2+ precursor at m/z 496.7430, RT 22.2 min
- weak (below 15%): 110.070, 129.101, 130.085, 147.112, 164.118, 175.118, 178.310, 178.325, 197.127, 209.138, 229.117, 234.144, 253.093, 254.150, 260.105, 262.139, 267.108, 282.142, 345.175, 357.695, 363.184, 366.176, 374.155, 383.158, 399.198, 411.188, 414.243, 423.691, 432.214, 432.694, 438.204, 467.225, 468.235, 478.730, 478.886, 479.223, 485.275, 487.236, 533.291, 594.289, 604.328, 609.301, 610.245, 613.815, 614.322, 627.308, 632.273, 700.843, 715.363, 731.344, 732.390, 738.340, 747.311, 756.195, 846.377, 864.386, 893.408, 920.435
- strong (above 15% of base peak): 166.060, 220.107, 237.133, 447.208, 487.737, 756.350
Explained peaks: 147.112 (y_1), 262.139 (y_2), 399.198 (y_3), 627.308 (y_5), 756.350 (y_6), 893.408 (y_7), 447.208 (y_7^2), 237.133 (b_2), 366.176 (b_3), 594.289 (b_5), 731.344 (b_6), 846.377 (b_7), 423.691 (b_7^2), 129.101 (y_1-18), 130.085 (y_1-17), 609.301 (y_5-18), 738.340 (y_6-18), 438.204 (y_7-18^2), 209.138 (a_2), 487.737 (precursor-18^2), 229.117 (internal EV), 253.093 (internal HD), 267.108 (internal HE), 110.070 (imm(H))
Match: VHEEVHDK (very strong, 99%)
Mods: none
Calculated mass: 991.4723 Da
Share of listed intensity explained: 73%
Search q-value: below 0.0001
Termini: one end was not made by the enzyme
Order taken from the database: E4-V5

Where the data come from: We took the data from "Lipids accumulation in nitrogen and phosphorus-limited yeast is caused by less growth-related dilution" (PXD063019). Organisms in this study: Yarrowia lipolytica and Rhodotorula toruloides. The sample: strain: IFO0880; material: cells; method: label-free data-dependent acquisition, Orbitrap Fusion Lumos. The protease used was trypsin. Method used for fragmentation: HCD.